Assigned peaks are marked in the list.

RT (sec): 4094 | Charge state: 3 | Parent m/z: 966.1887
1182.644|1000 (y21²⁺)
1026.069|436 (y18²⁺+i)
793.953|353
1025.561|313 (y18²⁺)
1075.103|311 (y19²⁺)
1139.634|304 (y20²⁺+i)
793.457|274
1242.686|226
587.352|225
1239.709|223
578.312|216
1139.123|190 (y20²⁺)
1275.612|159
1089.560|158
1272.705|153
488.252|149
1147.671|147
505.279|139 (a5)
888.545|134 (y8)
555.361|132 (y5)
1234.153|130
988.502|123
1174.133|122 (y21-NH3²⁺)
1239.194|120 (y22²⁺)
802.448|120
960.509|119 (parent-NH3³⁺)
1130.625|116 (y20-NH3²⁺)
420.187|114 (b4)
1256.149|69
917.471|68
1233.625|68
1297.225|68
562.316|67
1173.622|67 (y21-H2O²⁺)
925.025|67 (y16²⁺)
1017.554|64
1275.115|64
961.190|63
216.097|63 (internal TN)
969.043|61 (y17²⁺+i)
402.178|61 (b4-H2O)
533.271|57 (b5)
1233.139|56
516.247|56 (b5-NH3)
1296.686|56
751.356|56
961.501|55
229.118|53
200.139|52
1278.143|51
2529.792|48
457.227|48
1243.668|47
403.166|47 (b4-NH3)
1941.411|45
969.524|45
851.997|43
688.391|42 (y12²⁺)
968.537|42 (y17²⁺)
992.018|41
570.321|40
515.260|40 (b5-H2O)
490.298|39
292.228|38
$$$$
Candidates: {"FGTNISQVNSFVNLRETTPVHPLLGR": "fairly confident, 90%"}
Calculated monoisotopic mass: 2895.5355 Da
Intensity explained: 51%
Backbone bonds with an ion: 10 of 25
Protein: Zinc finger protein 202 (ZNF202, O95125)
Stretches of unproven order: F1-N4, F11-L14, R15-T18, P19-H21, P22-R26

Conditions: This one is from Homo sapiens. Conditions of this sample: strain: U2OS; treatment: hydroxyurea; time: 24 h; extract: His10-SUMO-2 conjugate purification (denaturing). Enzyme used for proteolysis: trypsin. Fragment ions were generated by HCD.